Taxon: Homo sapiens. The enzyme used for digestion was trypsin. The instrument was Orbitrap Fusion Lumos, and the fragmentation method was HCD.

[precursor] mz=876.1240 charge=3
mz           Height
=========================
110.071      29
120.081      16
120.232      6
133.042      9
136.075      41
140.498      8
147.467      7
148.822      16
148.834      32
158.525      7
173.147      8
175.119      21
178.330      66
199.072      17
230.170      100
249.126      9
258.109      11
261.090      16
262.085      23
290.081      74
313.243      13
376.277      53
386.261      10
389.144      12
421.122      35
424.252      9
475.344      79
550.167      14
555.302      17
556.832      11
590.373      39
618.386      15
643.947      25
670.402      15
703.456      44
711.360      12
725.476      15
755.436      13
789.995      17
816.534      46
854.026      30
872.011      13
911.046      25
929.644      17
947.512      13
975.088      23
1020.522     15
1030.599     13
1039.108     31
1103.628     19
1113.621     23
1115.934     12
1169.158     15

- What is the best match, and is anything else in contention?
  C(cam)EMEQQNQEYK(tmt)ILLDVK(tmt), probability 99%

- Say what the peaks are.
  {"y1": 376.277, "y2": 475.344, "y3": 590.373, "y4": 703.456, "y5": 816.534, "y7 2+": 643.947, "y8 2+": 725.476, "y9 2+": 789.995, "y10 2+": 854.026, "y11 2+": 911.046, "y12 2+": 975.088, "y13 2+": 1039.108, "y14 2+": 1103.628, "y15 2+": 1169.158, "b2": 290.081, "b3": 421.122, "b4": 550.167, "y13-NH3 2+": 1030.599, "a1": 133.042, "a2": 262.085, "EQ internal": 258.109, "EM internal": 261.090, "immonium Y": 136.075, "intact tag": 230.170}

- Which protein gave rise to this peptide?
  Keratin, type I cytoskeletal 14 (KRT14, P02533), residues 389 to 405; it is shared, with other genes numbering 1.

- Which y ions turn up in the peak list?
  y1, y2, y3, y4, y5, y7, y8, y9, y10, y11, y12, y13, y14 and y15.

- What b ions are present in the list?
  b2, b3 and b4.

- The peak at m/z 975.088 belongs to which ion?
  m/z 975.088 = y12 2+; the last 12 residues (QNQEYKILLDVK), charge 2+.